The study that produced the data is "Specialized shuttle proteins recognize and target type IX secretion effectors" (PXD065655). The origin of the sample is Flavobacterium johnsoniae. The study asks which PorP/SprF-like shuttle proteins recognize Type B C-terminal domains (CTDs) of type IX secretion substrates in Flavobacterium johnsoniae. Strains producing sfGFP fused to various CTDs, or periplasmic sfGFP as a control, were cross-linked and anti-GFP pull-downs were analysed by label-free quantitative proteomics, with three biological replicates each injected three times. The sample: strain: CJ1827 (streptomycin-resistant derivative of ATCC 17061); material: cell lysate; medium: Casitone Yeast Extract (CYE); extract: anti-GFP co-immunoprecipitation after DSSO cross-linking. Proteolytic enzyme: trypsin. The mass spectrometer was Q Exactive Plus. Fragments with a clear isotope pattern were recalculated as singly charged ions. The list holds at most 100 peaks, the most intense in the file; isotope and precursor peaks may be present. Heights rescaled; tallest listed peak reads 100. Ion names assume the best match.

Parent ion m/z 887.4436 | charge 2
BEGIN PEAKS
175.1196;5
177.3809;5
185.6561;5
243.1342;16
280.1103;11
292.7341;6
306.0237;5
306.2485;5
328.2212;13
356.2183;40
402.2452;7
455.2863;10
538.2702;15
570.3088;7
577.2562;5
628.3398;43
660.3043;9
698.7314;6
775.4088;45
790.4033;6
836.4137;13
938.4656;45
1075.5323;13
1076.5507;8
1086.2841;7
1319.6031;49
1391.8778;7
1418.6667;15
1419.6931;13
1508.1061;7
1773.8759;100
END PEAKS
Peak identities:
| m/z | ion |
|---|---|
| 175.1196 | y1 |
| 402.2452 | y3 |
| 628.3398 | y5 |
| 775.4088 | y6 |
| 938.4656 | y7 |
| 1075.5323 | y8 |
| 538.2702 | y8^2+ |
| 1319.6031 | y10 |
| 660.3043 | y10^2+ |
| 1418.6667 | y11 |
| 243.1342 | b2 |
| 356.2183 | b3 |
| 455.2863 | b4 |
| 570.3088 | b5 |
| 836.4137 | b7 |
| 328.2212 | a3 |
| 1773.8759 | precursor |
Peptide: [Formyl]-TIIVDEHYFPEINR
Match confidence: high
Molecular formula: C81H120N20O25 | Calculated monoisotopic mass: 1772.8733 Da | Precursor error: -0.4 ppm | Explained intensity: 83% | Bonds covered: 10 of 13 | Taxon: Flavobacterium johnsoniae